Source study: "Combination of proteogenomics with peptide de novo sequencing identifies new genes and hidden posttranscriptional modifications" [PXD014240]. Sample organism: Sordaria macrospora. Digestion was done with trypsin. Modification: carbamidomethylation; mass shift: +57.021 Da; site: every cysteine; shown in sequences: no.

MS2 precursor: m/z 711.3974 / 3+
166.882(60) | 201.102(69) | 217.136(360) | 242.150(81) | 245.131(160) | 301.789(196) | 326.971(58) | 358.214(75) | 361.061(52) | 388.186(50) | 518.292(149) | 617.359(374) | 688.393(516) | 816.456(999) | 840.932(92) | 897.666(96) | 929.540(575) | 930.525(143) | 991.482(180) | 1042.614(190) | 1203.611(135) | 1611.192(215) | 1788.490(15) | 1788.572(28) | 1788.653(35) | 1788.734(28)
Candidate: MLLLDYQNVLIQAVLTER
Estimated probability: 99%
Chemical formula: C96H162N24O28S
Matched intensity: 75%
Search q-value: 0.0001
Protein's organism: Sordaria macrospora
Annotated peaks: 816.456: y7, 929.540: y8, 688.393: y6, 617.359: y5, 217.136: a2, 1042.614: y9, 991.482: b8, 245.131: b2, 518.292: y4, 242.150: int IQ, 358.214: b3, 388.186: y3-NH3